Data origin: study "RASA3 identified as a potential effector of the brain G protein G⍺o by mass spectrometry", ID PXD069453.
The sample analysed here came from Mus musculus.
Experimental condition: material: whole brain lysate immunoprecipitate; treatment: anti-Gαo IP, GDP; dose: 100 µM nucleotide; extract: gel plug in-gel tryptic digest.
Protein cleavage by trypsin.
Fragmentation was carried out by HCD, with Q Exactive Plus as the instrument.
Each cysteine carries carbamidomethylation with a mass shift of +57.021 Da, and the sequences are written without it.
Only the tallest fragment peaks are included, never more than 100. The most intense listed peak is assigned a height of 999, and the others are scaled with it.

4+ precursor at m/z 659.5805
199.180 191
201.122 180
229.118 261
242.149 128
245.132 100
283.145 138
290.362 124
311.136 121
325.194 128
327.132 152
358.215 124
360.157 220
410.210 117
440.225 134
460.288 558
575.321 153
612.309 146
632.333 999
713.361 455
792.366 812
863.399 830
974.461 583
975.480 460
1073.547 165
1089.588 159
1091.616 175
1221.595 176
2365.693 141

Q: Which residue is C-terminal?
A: That is arginine (R).

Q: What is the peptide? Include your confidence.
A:
- RPASEATFNVFYYLLACGDATLR [confident, 99%]

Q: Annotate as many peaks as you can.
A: 283.145 (int(FY-CO)) | 311.136 (int(FY)) | 325.194 (b3) | 327.132 (int(YY)) | 410.210 (int(VFY)) | 460.288 (y4) | 575.321 (y5) | 612.309 (b6) | 632.333 (y6) | 713.361 (b7) | 792.366 (y7) | 863.399 (y8) | 974.461 (b9) | 1073.547 (b10) | 1089.588 (y10)

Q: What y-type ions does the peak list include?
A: y4, y5, y6, y7, y8 and y10.

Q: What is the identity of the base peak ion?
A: Ion: y6. m/z: 632.333. Corresponds to the last 6 residues (GDATLR), charge 1+.

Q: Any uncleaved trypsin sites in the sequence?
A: It has none.

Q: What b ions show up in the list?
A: b3, b6, b7, b9 and b10.